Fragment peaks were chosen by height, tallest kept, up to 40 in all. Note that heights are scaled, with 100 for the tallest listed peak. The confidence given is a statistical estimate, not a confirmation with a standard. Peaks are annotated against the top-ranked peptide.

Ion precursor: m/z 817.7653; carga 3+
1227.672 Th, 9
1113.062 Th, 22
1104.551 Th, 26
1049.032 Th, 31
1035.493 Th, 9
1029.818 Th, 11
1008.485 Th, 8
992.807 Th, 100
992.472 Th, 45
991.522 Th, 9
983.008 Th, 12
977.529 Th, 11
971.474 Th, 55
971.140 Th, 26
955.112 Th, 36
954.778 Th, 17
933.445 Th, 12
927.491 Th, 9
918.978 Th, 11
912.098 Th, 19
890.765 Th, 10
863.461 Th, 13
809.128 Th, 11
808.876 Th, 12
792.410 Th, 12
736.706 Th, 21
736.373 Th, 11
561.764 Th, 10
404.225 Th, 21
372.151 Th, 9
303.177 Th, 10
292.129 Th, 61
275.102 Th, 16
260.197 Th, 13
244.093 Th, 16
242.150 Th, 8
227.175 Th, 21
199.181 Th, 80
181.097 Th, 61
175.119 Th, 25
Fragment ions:
- a2, 199.181
- y17++, 1049.032
- y18-NH3++, 1104.551
- y18++, 1113.062
- b2, 227.175
- y14++, 863.461
- y2, 260.197
- y7, 792.410
- y16-NH3++, 983.008
- y8, 977.529
- y15-NH3++, 918.978
- int. QDQ, 372.151
- y15++, 927.491
- y10, 1227.672
- y16++, 991.522
Assignment: LIQDQQEQIQHLK[Carbamidomethyl]STTNELK
Confidence: 35%
Neutral mass: 2450.274 Da

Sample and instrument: Derived from Homo sapiens. Crosslinking mass spectrometry of purified recombinant human MRE11-RAD50-NBS1 (MRN) complex bound to DNA in the presence of ATM, to support cryo-EM structural models of DNA end sensing. One crosslinked gel sample was injected twice with two stepped collision energy settings. Sample details: material: purified recombinant MRN complex with ATM and DNA; strain: Expi293F (expression host); treatment: BS3 crosslinking with 80 bp dsDNA, ATP and ATM; extract: in-gel trypsin digest. Proteolytic enzyme: trypsin. Which instrument? Orbitrap Exploris 480. These are deconvoluted peaks, so an ion of higher charge, the precursor included, can appear at its 1+ m/z.